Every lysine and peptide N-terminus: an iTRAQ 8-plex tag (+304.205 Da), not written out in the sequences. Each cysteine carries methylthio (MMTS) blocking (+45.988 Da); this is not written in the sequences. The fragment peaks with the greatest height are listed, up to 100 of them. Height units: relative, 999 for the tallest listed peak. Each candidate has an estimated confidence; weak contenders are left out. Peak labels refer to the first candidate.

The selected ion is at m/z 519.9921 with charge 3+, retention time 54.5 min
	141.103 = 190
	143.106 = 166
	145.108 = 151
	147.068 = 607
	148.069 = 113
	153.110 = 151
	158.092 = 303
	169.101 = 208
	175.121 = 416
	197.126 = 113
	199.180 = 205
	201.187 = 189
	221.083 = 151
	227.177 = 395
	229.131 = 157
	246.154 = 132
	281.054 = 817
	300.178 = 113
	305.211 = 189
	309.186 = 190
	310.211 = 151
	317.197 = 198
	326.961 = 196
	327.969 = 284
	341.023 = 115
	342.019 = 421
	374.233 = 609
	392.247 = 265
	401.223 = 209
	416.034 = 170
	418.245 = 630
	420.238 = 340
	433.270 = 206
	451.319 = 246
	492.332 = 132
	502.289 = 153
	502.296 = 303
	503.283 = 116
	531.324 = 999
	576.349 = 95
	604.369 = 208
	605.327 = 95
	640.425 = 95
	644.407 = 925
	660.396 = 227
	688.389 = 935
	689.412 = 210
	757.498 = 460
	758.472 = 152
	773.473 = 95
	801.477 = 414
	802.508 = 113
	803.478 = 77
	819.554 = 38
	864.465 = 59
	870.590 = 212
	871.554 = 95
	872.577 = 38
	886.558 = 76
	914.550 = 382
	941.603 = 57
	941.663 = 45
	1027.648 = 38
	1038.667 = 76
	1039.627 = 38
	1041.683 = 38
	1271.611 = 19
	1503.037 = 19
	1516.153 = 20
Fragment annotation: {"175.12": "y1 +R", "246.15": "y2 +A", "317.20": "y3 +A", "418.25": "y4 +T", "531.32": "y5 +L", "644.41": "y6 +L", "757.50": "y7 +L", "870.59": "y8 +I", "941.60": "y9 +A", "1038.67": "y10 +P", "392.25": "b1 +S", "688.39": "b4 +QPA", "801.48": "b5 +I", "914.55": "b6 +L", "1027.65": "b7 +L", "158.09": "y1-NH3", "229.13": "y2-NH3", "502.30": "b2-H2O", "503.28": "b2-NH3", "660.40": "a4", "199.18": "int(IL-CO)", "227.18": "int(IL)", "305.21": "intact tag"}
Rank 1: SQPAILLLTAAR [very high]
Intensity explained: 50% | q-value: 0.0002 | Protein: Torsin-1A-interacting protein 1 (TOR1AIP1, Q5JTV8) | Taxon: Homo sapiens | Observed mass: 1556.954 Da | Order not shown by the fragments: none

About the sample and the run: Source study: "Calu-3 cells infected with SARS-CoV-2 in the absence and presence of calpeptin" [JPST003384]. The sample originates from Homo sapiens. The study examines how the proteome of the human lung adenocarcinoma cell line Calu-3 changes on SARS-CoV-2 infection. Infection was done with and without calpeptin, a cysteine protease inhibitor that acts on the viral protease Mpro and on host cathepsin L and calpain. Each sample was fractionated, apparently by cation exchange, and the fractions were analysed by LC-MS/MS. Experimental condition: strain: Calu-3; material: cells. Proteins were proteolysed with trypsin. Recorded on TripleTOF 5600.